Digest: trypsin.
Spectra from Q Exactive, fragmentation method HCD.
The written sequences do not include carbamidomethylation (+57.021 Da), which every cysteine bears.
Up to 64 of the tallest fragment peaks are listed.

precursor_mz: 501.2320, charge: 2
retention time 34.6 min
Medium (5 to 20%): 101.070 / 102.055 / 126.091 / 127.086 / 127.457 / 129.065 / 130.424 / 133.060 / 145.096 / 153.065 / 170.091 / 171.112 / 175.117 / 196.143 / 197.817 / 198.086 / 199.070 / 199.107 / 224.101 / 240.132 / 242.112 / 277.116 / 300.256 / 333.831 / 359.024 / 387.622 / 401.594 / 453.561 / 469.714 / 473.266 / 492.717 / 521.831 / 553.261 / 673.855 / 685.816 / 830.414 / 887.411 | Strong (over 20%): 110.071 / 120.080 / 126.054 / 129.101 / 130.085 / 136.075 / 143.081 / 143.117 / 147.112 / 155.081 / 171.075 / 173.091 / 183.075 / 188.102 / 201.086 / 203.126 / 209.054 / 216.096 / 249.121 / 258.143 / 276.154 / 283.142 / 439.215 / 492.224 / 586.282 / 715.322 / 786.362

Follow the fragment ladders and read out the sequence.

With m/z 501.2320 and charge 2+, the precursor has a neutral mass of 1000.449 Da.

Beginning at water plus a proton (19.018), read the y ions from the C-terminus:
y1 147.112: +128.094 = K
y2 276.154: +129.042 = E
y3 439.215: +163.061 = Y
y4 586.282: +147.067 = F
y5 715.322: +129.040 = E
y6 786.362: +71.040 = A
y7 887.411: +101.049 = T
Remainder from the last y ion to MH+: 114.05 = N

The match is the peptide NTAEFYEK. Its calculated mass is 1000.450 Da.

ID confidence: 0.99
Fragment annotation:
mz,ion
147.112,y(1)+
276.154,y(2)+
439.215,y(3)+
586.282,y(4)+
715.322,y(5)+
786.362,y(6)+
887.411,y(7)+
216.096,b(2)+
129.101,y(1)-H2O+
130.085,y(1)-NH3+
258.143,y(2)-H2O+
198.086,b(2)-H2O+
199.070,b(2)-NH3+
188.102,a(2)+
492.224,parent-H2O++
492.717,parent-NH3++
145.096,TA-CO internal
155.081,TA-H2O internal
173.091,TA internal
183.075,AE-H2O internal
201.086,AE internal
249.121,EF-CO internal
277.116,EF internal
102.055,imm(E)
120.080,imm(F)
136.075,imm(Y)